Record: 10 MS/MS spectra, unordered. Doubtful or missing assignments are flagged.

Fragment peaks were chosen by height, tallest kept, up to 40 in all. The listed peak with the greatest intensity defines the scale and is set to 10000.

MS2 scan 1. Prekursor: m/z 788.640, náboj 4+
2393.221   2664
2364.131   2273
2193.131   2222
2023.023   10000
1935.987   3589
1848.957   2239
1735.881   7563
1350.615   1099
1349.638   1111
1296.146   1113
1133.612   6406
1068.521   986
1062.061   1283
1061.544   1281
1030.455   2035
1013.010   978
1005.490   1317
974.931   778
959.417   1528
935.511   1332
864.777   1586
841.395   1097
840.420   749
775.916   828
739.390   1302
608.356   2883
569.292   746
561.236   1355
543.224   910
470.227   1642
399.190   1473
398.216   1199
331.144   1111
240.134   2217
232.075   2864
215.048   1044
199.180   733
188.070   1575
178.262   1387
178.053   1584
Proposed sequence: AC(cam)VTEPTAEAVSSIGENSSKPTPVMPIHNK
Est. probability: 99%
Annotated peaks:
2393.221   2664 y23
2364.131   2273 none
2193.131   2222 y21
2023.023   10000 y19
1935.987   3589 y18
1848.957   2239 y17
1735.881   7563 y16
1350.615   1099 none
1349.638   1111 none
1296.146   1113 y25^2+
1133.612   6406 y10
1068.521   986 none
1062.061   1283 none
1061.544   1281 y20^2+
1030.455   2035 b10
1013.010   978 none
1005.490   1317 none
974.931   778 none
959.417   1528 b9
935.511   1332 y8
864.777   1586 none
841.395   1097 none
840.420   749 none
775.916   828 none
739.390   1302 y6
608.356   2883 y5
569.292   746 int. PTAEAV
561.236   1355 b5
543.224   910 b5-H2O
470.227   1642 int. PTAEA
399.190   1473 int. EPTA
398.216   1199 y3
331.144   1111 b3
240.134   2217 none
232.075   2864 b2
215.048   1044 none
199.180   733 none
188.070   1575 none
178.262   1387 none
178.053   1584 none

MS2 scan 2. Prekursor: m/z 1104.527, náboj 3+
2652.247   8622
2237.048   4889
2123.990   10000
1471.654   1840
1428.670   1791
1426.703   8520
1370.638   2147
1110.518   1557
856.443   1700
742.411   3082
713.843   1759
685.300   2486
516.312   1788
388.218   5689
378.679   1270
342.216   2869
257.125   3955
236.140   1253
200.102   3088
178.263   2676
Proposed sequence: AQGISDSPNGFLPDNLEEPAC(cam)LENPEKPSGK selected as M+1
Est. probability: 50%
Alternatives: AQGISDSPN(deam)GFLPDNLEEPAC(cam)LENPEKPSGK, 40%
A deamidated peptide is hard to tell from a heavier isotope of the unmodified one.
Annotated peaks (best match):
2652.247   8622 y24
2237.048   4889 y20
2123.990   10000 y19
1471.654   1840 none
1428.670   1791 none
1426.703   8520 y13
1370.638   2147 none
1110.518   1557 y20-NH3^2+
856.443   1700 y8
742.411   3082 y7
713.843   1759 y13^2+
685.300   2486 int. PAC(cam)LEN
516.312   1788 y5
388.218   5689 y4
378.679   1270 none
342.216   2869 none
257.125   3955 b3
236.140   1253 none
200.102   3088 b2
178.263   2676 none

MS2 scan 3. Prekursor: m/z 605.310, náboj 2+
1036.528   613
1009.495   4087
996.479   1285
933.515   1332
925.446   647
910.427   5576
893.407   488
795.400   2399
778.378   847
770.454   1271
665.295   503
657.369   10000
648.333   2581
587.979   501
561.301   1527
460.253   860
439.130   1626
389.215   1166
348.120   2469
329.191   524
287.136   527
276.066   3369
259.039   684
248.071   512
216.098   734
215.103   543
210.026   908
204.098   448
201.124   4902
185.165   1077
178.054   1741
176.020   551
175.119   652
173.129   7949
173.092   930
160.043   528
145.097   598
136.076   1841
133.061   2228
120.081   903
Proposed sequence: SLVDFSTANQK
Est. probability: 99%
Annotated peaks:
1036.528   613 none
1009.495   4087 y9
996.479   1285 none
933.515   1332 none
925.446   647 none
910.427   5576 y8
893.407   488 y8-NH3
795.400   2399 y7
778.378   847 y7-NH3
770.454   1271 none
665.295   503 none
657.369   10000 none
648.333   2581 y6
587.979   501 none
561.301   1527 y5
460.253   860 y4
439.130   1626 none
389.215   1166 y3
348.120   2469 none
329.191   524 none
287.136   527 int. TAN
276.066   3369 none
259.039   684 none
248.071   512 none
216.098   734 none
215.103   543 int. VD
210.026   908 none
204.098   448 none
201.124   4902 b2
185.165   1077 none
178.054   1741 none
176.020   551 none
175.119   652 none
173.129   7949 a2
173.092   930 int. TA
160.043   528 none
145.097   598 int. TA-CO
136.076   1841 none
133.061   2228 none
120.081   903 immonium F

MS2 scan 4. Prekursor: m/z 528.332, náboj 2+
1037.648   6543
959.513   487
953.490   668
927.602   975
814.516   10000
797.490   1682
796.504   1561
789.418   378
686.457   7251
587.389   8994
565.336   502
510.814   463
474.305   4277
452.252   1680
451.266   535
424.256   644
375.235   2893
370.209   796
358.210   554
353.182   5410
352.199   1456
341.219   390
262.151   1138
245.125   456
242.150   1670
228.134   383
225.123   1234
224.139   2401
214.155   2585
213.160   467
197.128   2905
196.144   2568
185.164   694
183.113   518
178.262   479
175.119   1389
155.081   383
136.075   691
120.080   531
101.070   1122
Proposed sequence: QLKLLLD(cam)R
Est. probability: 30%
Alternatives: QLK(cam)LLLDR, 10%; other, 60%
Positional isomers that this scan does not fully resolve.
Annotated peaks (best match):
1037.648   6543 none
959.513   487 none
953.490   668 none
927.602   975 y7
814.516   10000 y6
797.490   1682 y6-NH3
796.504   1561 y6-H2O
789.418   378 none
686.457   7251 none
587.389   8994 none
565.336   502 none
510.814   463 none
474.305   4277 none
452.252   1680 none
451.266   535 none
424.256   644 none
375.235   2893 none
370.209   796 none
358.210   554 none
353.182   5410 none
352.199   1456 none
341.219   390 none
262.151   1138 none
245.125   456 none
242.150   1670 b2
228.134   383 none
225.123   1234 b2-NH3
224.139   2401 b2-H2O
214.155   2585 a2
213.160   467 none
197.128   2905 none
196.144   2568 none
185.164   694 none
183.113   518 none
178.262   479 none
175.119   1389 y1
155.081   383 none
136.075   691 none
120.080   531 none
101.070   1122 a1

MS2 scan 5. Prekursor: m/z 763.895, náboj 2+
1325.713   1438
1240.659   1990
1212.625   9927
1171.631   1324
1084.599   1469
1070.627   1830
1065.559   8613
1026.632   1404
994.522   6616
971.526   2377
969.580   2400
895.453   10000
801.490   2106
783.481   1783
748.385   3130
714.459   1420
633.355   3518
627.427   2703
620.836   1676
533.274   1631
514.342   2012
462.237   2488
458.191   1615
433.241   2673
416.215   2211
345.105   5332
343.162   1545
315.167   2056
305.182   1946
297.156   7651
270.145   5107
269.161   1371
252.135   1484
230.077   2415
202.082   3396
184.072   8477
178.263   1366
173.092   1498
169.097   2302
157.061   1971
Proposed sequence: (cam)-GSIFAVFDSIQSAK
Est. probability: 70%
Alternatives: other, 30%
Annotated peaks:
1325.713   1438 y12
1240.659   1990 none
1212.625   9927 y11
1171.631   1324 none
1084.599   1469 none
1070.627   1830 none
1065.559   8613 y10
1026.632   1404 none
994.522   6616 y9
971.526   2377 none
969.580   2400 none
895.453   10000 y8
801.490   2106 none
783.481   1783 none
748.385   3130 y7
714.459   1420 none
633.355   3518 y6
627.427   2703 none
620.836   1676 none
533.274   1631 b5
514.342   2012 none
462.237   2488 b4
458.191   1615 none
433.241   2673 y4
416.215   2211 y4-NH3
345.105   5332 none
343.162   1545 none
315.167   2056 b3
305.182   1946 y3
297.156   7651 b3-H2O
270.145   5107 none
269.161   1371 none
252.135   1484 none
230.077   2415 none
202.082   3396 b2
184.072   8477 b2-H2O
178.263   1366 none
173.092   1498 none
169.097   2302 none
157.061   1971 none

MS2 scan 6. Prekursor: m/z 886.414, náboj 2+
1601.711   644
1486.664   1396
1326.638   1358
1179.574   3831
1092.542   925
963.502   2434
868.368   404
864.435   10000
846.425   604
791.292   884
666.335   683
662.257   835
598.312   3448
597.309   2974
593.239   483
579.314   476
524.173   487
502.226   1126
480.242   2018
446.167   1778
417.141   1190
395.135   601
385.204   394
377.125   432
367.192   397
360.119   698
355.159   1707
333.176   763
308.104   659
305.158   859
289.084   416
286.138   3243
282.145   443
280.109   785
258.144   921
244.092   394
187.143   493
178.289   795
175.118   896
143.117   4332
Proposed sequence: (cam)-IDC(cam)FSEVPTSVFGEK
Est. probability: 85%
Alternatives: other, 15%
Annotated peaks:
1601.711   644 y14
1486.664   1396 y13
1326.638   1358 y12
1179.574   3831 y11
1092.542   925 y10
963.502   2434 y9
868.368   404 none
864.435   10000 y8
846.425   604 y8-H2O
791.292   884 b6-H2O
666.335   683 y6
662.257   835 b5-H2O
598.312   3448 none
597.309   2974 none
593.239   483 b4
579.314   476 y5
524.173   487 int. C(cam)FSE
502.226   1126 none
480.242   2018 y4
446.167   1778 b3
417.141   1190 none
395.135   601 int. C(cam)FS
385.204   394 int. VPTS
377.125   432 int. C(cam)FS-H2O
367.192   397 none
360.119   698 none
355.159   1707 none
333.176   763 y3
308.104   659 int. C(cam)F
305.158   859 none
289.084   416 none
286.138   3243 b2
282.145   443 none
280.109   785 int. C(cam)F-CO
258.144   921 a2
244.092   394 none
187.143   493 none
178.289   795 none
175.118   896 none
143.117   4332 a1

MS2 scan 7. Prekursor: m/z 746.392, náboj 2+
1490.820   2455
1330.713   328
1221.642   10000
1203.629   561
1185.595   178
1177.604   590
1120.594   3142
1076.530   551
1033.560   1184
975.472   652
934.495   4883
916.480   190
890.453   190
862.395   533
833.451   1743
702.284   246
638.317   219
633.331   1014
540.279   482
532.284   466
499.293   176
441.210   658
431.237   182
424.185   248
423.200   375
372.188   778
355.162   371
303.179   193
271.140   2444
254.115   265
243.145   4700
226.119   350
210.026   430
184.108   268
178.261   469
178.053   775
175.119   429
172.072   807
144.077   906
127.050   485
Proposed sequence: (cam)-NVTSVTSLTTQQR
Est. probability: 85%
Alternatives: other, 15%
Annotated peaks:
1490.820   2455 none
1330.713   328 none
1221.642   10000 y11
1203.629   561 y11-H2O
1185.595   178 none
1177.604   590 none
1120.594   3142 y10
1076.530   551 none
1033.560   1184 y9
975.472   652 none
934.495   4883 y8
916.480   190 y8-H2O
890.453   190 none
862.395   533 none
833.451   1743 y7
702.284   246 none
638.317   219 none
633.331   1014 y5
540.279   482 b5-H2O
532.284   466 y4
499.293   176 none
441.210   658 b4-H2O
431.237   182 y3
424.185   248 none
423.200   375 none
372.188   778 b3
355.162   371 b3-NH3
303.179   193 y2
271.140   2444 b2
254.115   265 b2-NH3
243.145   4700 a2
226.119   350 none
210.026   430 none
184.108   268 none
178.261   469 none
178.053   775 none
175.119   429 y1
172.072   807 b1
144.077   906 a1
127.050   485 none

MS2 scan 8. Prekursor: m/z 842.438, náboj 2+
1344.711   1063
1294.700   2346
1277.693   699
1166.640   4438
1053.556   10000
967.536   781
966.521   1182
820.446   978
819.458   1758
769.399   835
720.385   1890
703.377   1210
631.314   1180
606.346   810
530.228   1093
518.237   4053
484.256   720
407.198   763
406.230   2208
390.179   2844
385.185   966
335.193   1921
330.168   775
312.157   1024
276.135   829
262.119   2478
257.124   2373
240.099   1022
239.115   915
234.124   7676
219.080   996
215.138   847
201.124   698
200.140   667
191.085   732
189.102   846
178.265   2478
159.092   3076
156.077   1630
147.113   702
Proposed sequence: (cam)-GFQQISFVNSIATSK
Est. probability: 75%
Alternatives: other, 25%
Annotated peaks:
1344.711   1063 none
1294.700   2346 y12
1277.693   699 none
1166.640   4438 y11
1053.556   10000 y10
967.536   781 none
966.521   1182 y9
820.446   978 none
819.458   1758 y8
769.399   835 none
720.385   1890 y7
703.377   1210 y13-NH3^2+
631.314   1180 b5
606.346   810 y6
530.228   1093 none
518.237   4053 b4
484.256   720 none
407.198   763 none
406.230   2208 y4
390.179   2844 b3
385.185   966 none
335.193   1921 y3
330.168   775 none
312.157   1024 none
276.135   829 int. FQ
262.119   2478 b2
257.124   2373 int. QQ
240.099   1022 none
239.115   915 none
234.124   7676 a2
219.080   996 none
215.138   847 none
201.124   698 int. IS
200.140   667 none
191.085   732 none
189.102   846 none
178.265   2478 none
159.092   3076 none
156.077   1630 none
147.113   702 y1

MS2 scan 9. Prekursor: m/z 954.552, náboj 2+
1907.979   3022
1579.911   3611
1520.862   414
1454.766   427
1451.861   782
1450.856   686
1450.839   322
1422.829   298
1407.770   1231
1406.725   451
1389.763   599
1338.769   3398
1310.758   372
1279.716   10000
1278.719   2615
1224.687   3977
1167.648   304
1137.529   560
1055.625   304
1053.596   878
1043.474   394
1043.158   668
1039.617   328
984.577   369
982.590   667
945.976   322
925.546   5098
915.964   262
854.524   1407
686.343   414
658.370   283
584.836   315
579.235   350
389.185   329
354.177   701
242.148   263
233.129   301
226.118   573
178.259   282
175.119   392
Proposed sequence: VAVWTILAAGRVALSSHR selected as M+1
Est. probability: 35%
Alternatives: other, 65%
Annotated peaks:
1907.979   3022 none
1579.911   3611 none
1520.862   414 none
1454.766   427 none
1451.861   782 y14
1450.856   686 none
1450.839   322 none
1422.829   298 none
1407.770   1231 none
1406.725   451 none
1389.763   599 none
1338.769   3398 none
1310.758   372 none
1279.716   10000 none
1278.719   2615 none
1224.687   3977 none
1167.648   304 none
1137.529   560 none
1055.625   304 none
1053.596   878 y10
1043.474   394 none
1043.158   668 none
1039.617   328 none
984.577   369 none
982.590   667 b10
945.976   322 none
925.546   5098 b9
915.964   262 none
854.524   1407 b8
686.343   414 none
658.370   283 none
584.836   315 none
579.235   350 none
389.185   329 none
354.177   701 none
242.148   263 none
233.129   301 none
226.118   573 none
178.259   282 none
175.119   392 y1

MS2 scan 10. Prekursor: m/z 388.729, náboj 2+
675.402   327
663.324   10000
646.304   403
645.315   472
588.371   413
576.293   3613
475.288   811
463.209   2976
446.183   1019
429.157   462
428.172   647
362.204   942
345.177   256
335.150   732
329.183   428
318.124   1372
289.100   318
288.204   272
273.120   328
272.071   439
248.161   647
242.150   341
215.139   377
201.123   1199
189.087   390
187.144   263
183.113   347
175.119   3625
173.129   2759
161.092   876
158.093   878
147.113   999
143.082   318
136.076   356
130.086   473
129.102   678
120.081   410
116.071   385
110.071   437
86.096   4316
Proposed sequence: TSLINTK
Est. probability: 95%
Annotated peaks:
675.402   327 y6
663.324   10000 none
646.304   403 none
645.315   472 none
588.371   413 y5
576.293   3613 none
475.288   811 y4
463.209   2976 none
446.183   1019 none
429.157   462 none
428.172   647 none
362.204   942 y3
345.177   256 y3-NH3
335.150   732 none
329.183   428 int. INT
318.124   1372 none
289.100   318 none
288.204   272 none
273.120   328 none
272.071   439 none
248.161   647 y2
242.150   341 none
215.139   377 none
201.123   1199 none
189.087   390 b2
187.144   263 none
183.113   347 none
175.119   3625 none
173.129   2759 none
161.092   876 a2
158.093   878 none
147.113   999 y1
143.082   318 none
136.076   356 none
130.086   473 y1-NH3
129.102   678 y1-H2O
120.081   410 none
116.071   385 none
110.071   437 none
86.096   4316 immonium L/I

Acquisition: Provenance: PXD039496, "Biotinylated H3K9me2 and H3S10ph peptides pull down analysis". Organism: Mus musculus. Mouse spermatogonial stem cells were differentiated in vitro for 48 h by co-culture with testicular somatic cells, and lysates were used for pull-down with biotinylated histone H3 peptides. Unmodified H3, H3K9me2 and H3S10ph peptide baits (three replicates each) were compared to identify modification-specific binding proteins. Proteins were subjected to digestion with trypsin. The experiment used Orbitrap Fusion Lumos as its mass spectrometer. Multiply charged fragments may be listed at their singly charged m/z, since the data were charge-deconvoluted.